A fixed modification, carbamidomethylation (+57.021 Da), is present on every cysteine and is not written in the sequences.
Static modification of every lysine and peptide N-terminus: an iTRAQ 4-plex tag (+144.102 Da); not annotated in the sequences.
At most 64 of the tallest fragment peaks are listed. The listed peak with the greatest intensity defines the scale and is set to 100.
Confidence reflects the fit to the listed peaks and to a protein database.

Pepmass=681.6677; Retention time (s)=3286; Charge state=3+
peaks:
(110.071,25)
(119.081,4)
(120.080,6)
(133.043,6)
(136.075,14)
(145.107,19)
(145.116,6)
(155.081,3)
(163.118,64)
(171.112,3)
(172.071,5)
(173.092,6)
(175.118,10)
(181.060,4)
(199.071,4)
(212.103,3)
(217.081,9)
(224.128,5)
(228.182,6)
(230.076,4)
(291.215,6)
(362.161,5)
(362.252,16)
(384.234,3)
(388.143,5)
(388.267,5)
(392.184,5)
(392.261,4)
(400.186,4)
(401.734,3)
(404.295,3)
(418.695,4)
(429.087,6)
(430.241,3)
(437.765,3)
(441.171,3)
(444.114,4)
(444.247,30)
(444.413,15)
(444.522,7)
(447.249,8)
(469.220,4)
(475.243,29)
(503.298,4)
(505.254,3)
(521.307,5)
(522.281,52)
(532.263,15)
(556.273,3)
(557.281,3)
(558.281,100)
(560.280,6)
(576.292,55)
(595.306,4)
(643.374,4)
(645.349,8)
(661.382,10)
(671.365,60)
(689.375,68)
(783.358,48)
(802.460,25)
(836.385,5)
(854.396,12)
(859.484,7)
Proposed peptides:
* GCITIIGGGDTATCCAK 0.99
Modifications: only the fixed ones
Molecular formula: C77[13C]6H143N23[15N]2O28S3
Precursor mass error: -1.3 ppm
Share of listed intensity explained: 64%
Backbone bonds with an ion: 11 of 16
Peaks accounted for:
291.22,y1
362.25,y2
522.28,y3
783.36,y5
392.18,y5 2+
854.40,y6
362.16,b2
475.24,b3
576.29,b4
689.38,b5
802.46,b6
859.48,b7
505.25,y3-NH3
836.39,y6-H2O
418.70,y6-H2O 2+
469.22,y7-H2O 2+
558.28,b4-H2O
671.37,b5-H2O
447.25,a3
661.38,a5
155.08,internal TA-H2O
171.11,internal IG
172.07,internal GGG
173.09,internal TA
199.07,internal DT-H2O
217.08,internal DT
230.08,internal GGD
133.04,C(cam) immonium

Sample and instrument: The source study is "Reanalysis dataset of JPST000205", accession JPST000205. Sample from Homo sapiens. The sample: strain: HCT116; material: cells; health: colorectal cancer; itraq mix: metastatic clone (116, 117) vs non-metastatic parent clone (114, 115). Peptides were generated by digestion with trypsin. Data were collected on LTQ Orbitrap Velos.